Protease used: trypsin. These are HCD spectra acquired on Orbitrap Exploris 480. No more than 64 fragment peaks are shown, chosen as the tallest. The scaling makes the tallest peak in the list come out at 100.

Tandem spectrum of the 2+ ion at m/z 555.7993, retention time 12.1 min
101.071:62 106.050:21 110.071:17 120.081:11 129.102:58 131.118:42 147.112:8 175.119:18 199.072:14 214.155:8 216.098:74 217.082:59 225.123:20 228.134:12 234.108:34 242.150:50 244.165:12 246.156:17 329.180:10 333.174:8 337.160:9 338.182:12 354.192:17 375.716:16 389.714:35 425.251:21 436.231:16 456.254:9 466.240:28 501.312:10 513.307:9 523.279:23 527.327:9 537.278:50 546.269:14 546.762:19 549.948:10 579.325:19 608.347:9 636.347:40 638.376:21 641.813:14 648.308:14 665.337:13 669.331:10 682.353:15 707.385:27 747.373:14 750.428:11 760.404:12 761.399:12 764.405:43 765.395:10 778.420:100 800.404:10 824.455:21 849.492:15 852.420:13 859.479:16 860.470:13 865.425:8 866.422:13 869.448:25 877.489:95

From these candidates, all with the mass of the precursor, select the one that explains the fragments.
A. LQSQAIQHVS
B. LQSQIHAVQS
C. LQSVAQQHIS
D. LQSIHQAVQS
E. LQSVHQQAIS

Candidate D: LQSIHQAVQS. Number of matched b and y ions: 4 for A, 11 for B, 4 for C, 13 for D and 4 for E.

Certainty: very high, 99%
Annotated peaks:
778.420,b7
877.489,b8
216.098,y2-H2O
101.071,imm(Q)
217.082,y2-NH3
242.150,b2
764.405,y7-H2O
389.714,b7++
234.108,y2
466.240,internal-QSIH
707.385,b6
869.448,y8
106.050,y1
225.123,b2-NH3
579.325,b5
354.192,b6++
110.071,imm(H)
436.231,internal-HQAV
859.479,b8-H2O
849.492,a8
852.420,y8-NH3
860.470,b8-NH3
761.399,b7-NH3
338.182,internal-SIH
760.404,b7-H2O
228.134,internal-VQ
750.428,a7
765.395,y7-NH3
669.331,y6
329.180,b3
337.160,internal-HQA
333.174,y3
214.155,a2